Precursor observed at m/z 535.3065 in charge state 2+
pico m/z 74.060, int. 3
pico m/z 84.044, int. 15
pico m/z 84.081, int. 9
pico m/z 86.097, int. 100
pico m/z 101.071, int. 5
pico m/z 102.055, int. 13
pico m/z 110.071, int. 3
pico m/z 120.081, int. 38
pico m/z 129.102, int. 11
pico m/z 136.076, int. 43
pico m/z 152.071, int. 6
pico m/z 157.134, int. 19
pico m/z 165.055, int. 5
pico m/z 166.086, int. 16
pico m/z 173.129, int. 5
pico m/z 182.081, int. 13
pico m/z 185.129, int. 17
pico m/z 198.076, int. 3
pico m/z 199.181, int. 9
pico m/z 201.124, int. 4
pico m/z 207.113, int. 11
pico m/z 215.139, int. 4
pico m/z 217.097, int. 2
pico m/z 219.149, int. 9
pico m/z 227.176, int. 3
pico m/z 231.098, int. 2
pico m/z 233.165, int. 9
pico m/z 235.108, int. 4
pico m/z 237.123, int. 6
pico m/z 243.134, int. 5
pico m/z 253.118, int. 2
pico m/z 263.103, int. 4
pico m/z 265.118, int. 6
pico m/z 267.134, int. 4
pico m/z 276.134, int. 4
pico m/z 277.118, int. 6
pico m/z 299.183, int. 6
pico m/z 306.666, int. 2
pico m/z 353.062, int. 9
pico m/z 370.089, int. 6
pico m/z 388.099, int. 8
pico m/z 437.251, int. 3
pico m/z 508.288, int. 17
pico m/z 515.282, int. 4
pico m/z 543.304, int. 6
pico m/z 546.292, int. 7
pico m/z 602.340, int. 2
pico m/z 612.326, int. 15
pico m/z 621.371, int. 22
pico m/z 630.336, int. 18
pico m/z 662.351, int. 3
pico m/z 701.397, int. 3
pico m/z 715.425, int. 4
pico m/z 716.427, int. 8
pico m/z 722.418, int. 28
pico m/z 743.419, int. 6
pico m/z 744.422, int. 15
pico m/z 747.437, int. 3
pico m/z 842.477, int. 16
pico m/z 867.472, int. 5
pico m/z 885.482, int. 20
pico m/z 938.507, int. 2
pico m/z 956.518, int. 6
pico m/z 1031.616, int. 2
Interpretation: LAYTLARVY - secure, 99%
Monoisotopic mass: 1068.5968 Da
Precursor mass error: +1.6 ppm
Intensity explained: 49%
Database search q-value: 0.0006
Source protein: Diphosphomevalonate decarboxylase (MVD, P53602)
Observed mass: 1068.598 Da
Order not fixed by the main ion series: R7-V8
Fragment annotation:
Imm-L/I: 86.097
Imm-Y: 136.076
y6: 722.418
y5: 621.371
y7: 885.482
a2: 157.134
y4: 508.288
b2: 185.129
y1: 182.081
int(AY-CO): 207.113
y8: 956.518
int(YT): 265.118
int(YT-CO): 237.123
y7-H2O: 867.472
int(AY): 235.108
int(TL): 215.139
y3: 437.251
Imm-T: 74.060
y8-H2O: 938.507

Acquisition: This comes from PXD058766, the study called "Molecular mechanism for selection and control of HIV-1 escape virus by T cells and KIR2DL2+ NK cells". Species listed for the study: Homo sapiens and Human immunodeficiency virus 1. Recorded for this sample: strain: CD4.221-C*12:02; material: B lymphoblastoid cells; treatment: HIV-1 NL4-3 PolV472A infection; genotype: virus Pol V472A mutant; time: 3 days post infection; extract: HLA class I peptides (W6/32 immunoprecipitation); fraction: odd fraction pool. The workflow contained no protease digestion step. The mass spectrometer used for acquisition was Q Exactive HF.